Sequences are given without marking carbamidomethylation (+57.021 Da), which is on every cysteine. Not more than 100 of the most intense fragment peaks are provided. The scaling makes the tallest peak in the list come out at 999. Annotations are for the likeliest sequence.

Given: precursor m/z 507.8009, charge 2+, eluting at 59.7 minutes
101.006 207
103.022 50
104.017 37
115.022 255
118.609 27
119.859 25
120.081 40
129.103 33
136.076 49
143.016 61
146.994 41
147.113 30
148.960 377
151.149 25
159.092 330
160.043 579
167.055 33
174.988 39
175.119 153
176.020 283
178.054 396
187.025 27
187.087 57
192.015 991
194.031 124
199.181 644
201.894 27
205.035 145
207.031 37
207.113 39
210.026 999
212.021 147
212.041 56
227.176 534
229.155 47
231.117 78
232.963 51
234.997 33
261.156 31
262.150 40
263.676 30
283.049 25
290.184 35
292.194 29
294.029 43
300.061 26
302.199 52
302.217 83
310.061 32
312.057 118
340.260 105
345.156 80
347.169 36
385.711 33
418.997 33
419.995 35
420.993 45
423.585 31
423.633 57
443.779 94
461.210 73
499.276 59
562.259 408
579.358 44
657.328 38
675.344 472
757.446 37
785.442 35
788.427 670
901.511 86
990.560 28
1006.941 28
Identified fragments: y1 175.119 | y3 347.169 | y4 461.210 | y5 562.259 | y6 675.344 | y7 788.427 | y8 901.511 | b2 227.176 | b3 340.260 | y6-H2O 657.328 | y7-H2O^2 385.711 | a2 199.181
Candidate peptides:
* LLLLTNGDR, probability 0.99
Mods: none; Molecular formula: C44H79N13O14; Calculated mass: 1013.5869 Da; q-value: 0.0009; Protein match: N-acylneuraminate-9-phosphatase (NANP, Q8TBE9); Location: 127-135; Species: Homo sapiens; Order not shown by the fragments: G7-D8

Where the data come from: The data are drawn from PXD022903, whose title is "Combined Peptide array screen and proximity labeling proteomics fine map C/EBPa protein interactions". organism=Homo sapiens. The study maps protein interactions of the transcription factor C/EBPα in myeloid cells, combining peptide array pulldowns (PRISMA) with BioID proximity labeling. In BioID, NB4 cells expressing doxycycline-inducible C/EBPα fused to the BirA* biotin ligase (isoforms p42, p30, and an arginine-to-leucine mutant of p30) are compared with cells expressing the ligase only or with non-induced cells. Sample conditions: strain: NB4; material: cells; extract: neutravidin pulldown of biotinylated proteins; method: BioID, label-free DDA, Q Exactive HF-X. The digest was prepared with trypsin. Precursor fragmentation: HCD.